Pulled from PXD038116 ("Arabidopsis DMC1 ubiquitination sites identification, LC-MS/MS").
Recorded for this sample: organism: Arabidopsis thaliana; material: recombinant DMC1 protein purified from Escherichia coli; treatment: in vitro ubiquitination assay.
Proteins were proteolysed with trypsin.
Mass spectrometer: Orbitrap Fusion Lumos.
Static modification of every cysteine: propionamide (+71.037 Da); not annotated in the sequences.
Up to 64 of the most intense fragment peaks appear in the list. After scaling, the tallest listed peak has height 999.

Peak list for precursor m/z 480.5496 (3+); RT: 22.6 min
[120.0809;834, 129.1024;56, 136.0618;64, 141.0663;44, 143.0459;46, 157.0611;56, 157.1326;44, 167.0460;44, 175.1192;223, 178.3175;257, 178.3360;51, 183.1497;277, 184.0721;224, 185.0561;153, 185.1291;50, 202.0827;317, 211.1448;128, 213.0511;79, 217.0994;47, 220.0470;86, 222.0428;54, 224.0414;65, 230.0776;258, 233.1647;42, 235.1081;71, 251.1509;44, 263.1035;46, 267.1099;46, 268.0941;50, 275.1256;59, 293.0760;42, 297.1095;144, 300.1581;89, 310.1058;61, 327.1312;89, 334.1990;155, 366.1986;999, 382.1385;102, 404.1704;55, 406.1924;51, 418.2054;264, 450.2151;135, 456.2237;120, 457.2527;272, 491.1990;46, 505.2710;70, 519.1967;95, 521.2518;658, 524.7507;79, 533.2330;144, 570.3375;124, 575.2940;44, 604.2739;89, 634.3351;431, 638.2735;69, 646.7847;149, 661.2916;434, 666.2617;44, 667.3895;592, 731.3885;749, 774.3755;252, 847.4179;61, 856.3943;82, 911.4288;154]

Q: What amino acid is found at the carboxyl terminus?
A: It is arginine (R).

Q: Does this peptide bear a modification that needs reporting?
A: None.

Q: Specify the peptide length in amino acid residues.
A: It contains 13 residues.

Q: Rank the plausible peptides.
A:
* FDEHHLGADGADR | secure, 99%

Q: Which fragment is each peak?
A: 120.0809: Imm-F, 661.2916: y7, 418.2054: y4, 774.3755: y8, 175.1192: y1, 911.4288: y9, 646.7847: y12++, 533.2330: y5, 456.2237: y9++, 382.1385: int DEH, 519.1967: int DEHH, 604.2739: y6, 524.7507: y10++, 235.1081: a2, 638.2735: y12-NH3++, 404.1704: int EHH, 263.1035: b2, 666.2617: b5
Further peaks fit a co-eluting peptide: NDPLAM[Oxidation]QR, 2+, precursor 480.73. Ions: 230.0776: b2, 327.1312: b3, 450.2151: y3, 521.2518: y4, 634.3351: y5, 731.3885: y6